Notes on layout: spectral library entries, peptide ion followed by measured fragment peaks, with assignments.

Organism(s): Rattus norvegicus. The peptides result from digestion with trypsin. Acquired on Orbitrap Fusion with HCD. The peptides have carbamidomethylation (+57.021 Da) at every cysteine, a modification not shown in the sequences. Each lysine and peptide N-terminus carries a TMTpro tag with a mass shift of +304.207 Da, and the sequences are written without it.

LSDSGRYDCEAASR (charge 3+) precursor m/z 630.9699
136.076 → 283 [immonium Y]
147.089 → 98
157.109 → 144 [y1-H2O]
158.092 → 452 [y1-NH3]
161.141 → 83
171.113 → 87
175.084 → 121
175.119 → 936 [y1]
179.170 → 87
195.113 → 87
197.103 → 82
213.123 → 256
227.114 → 83
230.170 → 464
232.178 → 268
245.124 → 267 [y2-NH3]
248.194 → 99
251.204 → 101
260.172 → 78
262.151 → 117 [y2]
272.172 → 202
284.135 → 125
288.202 → 72
301.162 → 80 [int SGR]
301.556 → 179
303.177 → 107
305.214 → 634 [cleaved tag]
310.176 → 107
316.161 → 169 [y3-NH3]
322.217 → 73
322.240 → 99
323.225 → 309
333.188 → 103 [y3]
337.228 → 123
348.256 → 212
361.117 → 183 [int CEA]
376.251 → 500
388.288 → 228
390.303 → 72 [a1]
392.246 → 94
404.225 → 740 [y4]
404.282 → 162
406.262 → 138
407.229 → 332
411.854 → 119
412.825 → 120
413.849 → 166
418.298 → 184 [b1]
434.257 → 142
437.251 → 144
451.319 → 401
459.325 → 102
462.246 → 174
474.825 → 75
479.272 → 100
493.829 → 154
505.331 → 153 [b2]
513.277 → 97
515.326 → 96
517.803 → 73
518.325 → 71
522.357 → 81
533.268 → 149 [y5]
543.321 → 233
546.322 → 80
548.373 → 114
579.252 → 366
600.305 → 83
620.358 → 532 [b3]
636.276 → 683 [y11^2+]
643.425 → 126
645.423 → 85
675.286 → 93 [y6-H2O]
676.270 → 80 [y6-NH3]
693.299 → 1000 [y6]
699.399 → 96
722.594 → 157
744.342 → 98 [b10^2+]
781.312 → 81
808.327 → 286 [y7]
858.875 → 87
866.886 → 215
867.390 → 270
868.325 → 98
885.493 → 234
903.487 → 116 [b6-NH3]
939.361 → 79
971.387 → 225 [y8]
1023.454 → 71
1040.477 → 228
1080.414 → 105
1100.601 → 166
1102.557 → 121
1104.612 → 154
1105.625 → 315
1107.580 → 100
1167.481 → 71 [y10-NH3]
1413.563 → 78
1456.575 → 85 [y13-NH3]
1482.641 → 73
Confidence: 99%

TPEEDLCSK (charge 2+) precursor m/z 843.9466
148.045 → 17
156.076 → 23
159.092 → 61
165.538 → 17
173.150 → 23
173.498 → 105
173.503 → 52
175.119 → 29
175.156 → 20
178.166 → 20
179.170 → 21
199.108 → 48 [int PE-CO]
217.082 → 22
227.102 → 54 [int PE]
230.170 → 343
232.177 → 51
233.180 → 123
239.979 → 20
243.723 → 20
248.193 → 37
270.108 → 30
270.144 → 17
304.230 → 19
304.337 → 18
305.214 → 380 [cleaved tag]
323.225 → 31
330.374 → 21
334.240 → 24
338.098 → 22
343.038 → 20
356.110 → 26
356.146 → 48 [int PEE]
362.236 → 248
362.272 → 83
363.062 → 19
378.267 → 219 [a1]
388.251 → 90
388.288 → 87
392.246 → 19
405.258 → 25
406.262 → 1000 [b1]
426.775 → 23
433.272 → 20
434.293 → 21 [y1-NH3]
451.320 → 260 [y1]
471.172 → 97 [int PEED]
504.310 → 25
508.341 → 95
538.352 → 250 [y2]
556.262 → 34
567.493 → 22
575.635 → 24
584.255 → 45 [int PEEDL]
602.266 → 21
623.367 → 56
632.357 → 91 [b3]
637.195 → 21
641.318 → 45 [y8^2+]
663.363 → 33
666.259 → 19
694.404 → 21
698.382 → 345 [y3]
716.289 → 23
744.285 → 29 [int PEEDLC]
750.393 → 24
761.399 → 74 [b4]
792.088 → 24
803.422 → 23
811.429 → 27
811.466 → 271 [y4]
821.432 → 69
831.320 → 32
834.942 → 40 [p-H2O^2+]
835.441 → 56 [p-NH3^2+]
858.417 → 47 [b5-H2O]
875.457 → 24
876.426 → 307 [b5]
926.492 → 108 [y5]
946.490 → 34
989.510 → 115 [b6]
1052.468 → 37
1055.535 → 102 [y6]
1120.496 → 36
1121.491 → 36
1124.504 → 30
1125.507 → 48
1126.513 → 81
1149.540 → 68 [b7]
1184.579 → 27 [y7]
1244.813 → 23
1254.586 → 29
1281.631 → 455 [y8]
1457.724 → 44
1508.736 → 35
1513.759 → 33
1525.749 → 77
1526.748 → 201
1529.760 → 127
1530.761 → 147
1531.766 → 221
Confidence: 99%

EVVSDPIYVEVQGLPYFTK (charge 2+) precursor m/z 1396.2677
120.081 → 22 [immonium F]
120.278 → 18
120.871 → 16
121.776 → 19
123.642 → 18
136.076 → 54 [immonium Y]
136.183 → 18
138.055 → 45
150.921 → 20
168.065 → 21
173.498 → 186
173.502 → 134
175.119 → 48
178.167 → 24
183.149 → 77 [int PI-CO]
203.225 → 20
204.087 → 33
211.144 → 72 [int PI]
213.322 → 24
222.897 → 21
230.170 → 170
233.128 → 89 [int PY-CO]
233.180 → 99
235.144 → 33 [int YV-CO]
245.095 → 27
248.195 → 32
261.123 → 89 [int PY]
263.138 → 30 [int YV]
289.877 → 25
305.214 → 204 [cleaved tag]
337.092 → 28
370.506 → 28
374.207 → 120 [int PIY]
376.287 → 24
388.287 → 73
392.181 → 56 [int YVE]
392.746 → 29
395.190 → 30
406.262 → 97 [a1]
408.191 → 33 [int PYF]
418.297 → 37
418.391 → 26
434.257 → 776 [b1]
442.765 → 32
451.320 → 351 [y1]
466.255 → 96
473.275 → 55 [int PIYV]
497.399 → 28
505.330 → 112 [a2]
522.798 → 33
533.325 → 528 [b2]
552.367 → 338 [y2]
588.301 → 30
602.319 → 81 [int PIYVE]
604.399 → 41 [a3]
632.177 → 28
632.393 → 357 [b3]
675.334 → 54
699.435 → 237 [y3]
701.388 → 31 [int PIYVEV]
719.425 → 173 [b4]
751.430 → 34
762.469 → 39
784.896 → 28
803.189 → 27
805.432 → 28
816.440 → 93 [b5-H2O]
834.451 → 1000 [b5]
862.500 → 63 [y4]
903.443 → 30
926.476 → 38
931.505 → 62 [b6]
941.537 → 39 [y5-H2O]
958.994 → 37
959.551 → 759 [y5]
982.062 → 27
983.566 → 29
1002.992 → 31
1016.591 → 69 [a7]
1017.595 → 80 [a7 13C]
1044.589 → 178 [b7]
1067.489 → 29
1073.635 → 43
1129.656 → 108 [y7]
1207.652 → 81 [b8]
1208.652 → 94 [b8 13C]
1240.702 → 36
1257.711 → 26 [y8]
1306.726 → 52 [b9]
1307.723 → 52 [b9 13C]
1435.760 → 45 [b10]
1436.769 → 55 [b10 13C]
1506.426 → 31
1697.375 → 30
1735.271 → 29
Confidence: 99%